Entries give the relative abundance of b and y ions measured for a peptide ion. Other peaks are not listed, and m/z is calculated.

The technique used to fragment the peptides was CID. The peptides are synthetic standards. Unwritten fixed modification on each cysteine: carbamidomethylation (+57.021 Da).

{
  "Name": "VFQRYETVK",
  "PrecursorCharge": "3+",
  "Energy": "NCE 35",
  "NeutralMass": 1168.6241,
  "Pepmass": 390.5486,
  "peak_list": [[147.113,6,"y1"],[174.118,1,"y3^2+"],[238.639,1,"y4^2+"],[247.144,93,"b2"],[266.156,11,"b4^2+"],[320.171,1,"y5^2+"],[347.229,17,"y3"],[347.687,17,"b5^2+"],[375.203,6,"b3"],[398.222,34,"y6^2+"],[462.732,1000,"b7^2+"],[476.271,7,"y4"],[512.267,3,"b8^2+"],[531.304,1,"b4"],[535.785,726,"y8^2+"],[639.335,6,"y5"],[694.367,1,"b5"],[795.436,1,"y6"],[823.410,1,"b6"],[924.457,3,"b7"]]
}

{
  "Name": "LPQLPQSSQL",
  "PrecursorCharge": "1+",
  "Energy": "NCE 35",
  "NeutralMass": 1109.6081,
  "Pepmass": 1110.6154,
  "peak_list": [[339.203,30,"b3"],[347.193,3,"y3"],[434.225,15,"y4"],[452.287,37,"b4"],[549.340,7,"b5"],[562.283,9,"y5"],[659.336,1000,"y6"],[677.398,70,"b6"],[764.430,50,"b7"],[772.420,207,"y7"],[851.462,55,"b8"],[900.479,35,"y8"],[979.521,199,"b9"],[997.531,109,"y9"]]
}

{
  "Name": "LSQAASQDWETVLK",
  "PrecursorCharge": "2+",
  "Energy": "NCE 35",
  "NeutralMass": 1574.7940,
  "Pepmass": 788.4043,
  "peak_list": [[260.197,94,"y2"],[329.182,31,"b3"],[359.265,44,"y3"],[400.219,111,"b4"],[460.313,195,"y4"],[471.256,210,"b5"],[509.764,3,"y8^2+"],[553.280,19,"y9^2+"],[558.288,52,"b6"],[589.356,149,"y5"],[624.317,14,"y11^2+"],[686.347,61,"b7"],[688.346,305,"y12^2+"],[731.862,138,"y13^2+"],[775.435,142,"y6"],[801.374,36,"b8"],[890.462,328,"y7"],[987.453,57,"b9"],[1018.520,299,"y8"],[1105.552,1000,"y9"],[1116.496,157,"b10"],[1176.589,531,"y10"],[1217.543,75,"b11"],[1247.627,330,"y11"],[1316.612,122,"b12"],[1375.685,18,"y12"],[1429.696,105,"b13"],[1462.717,3,"y13"]]
}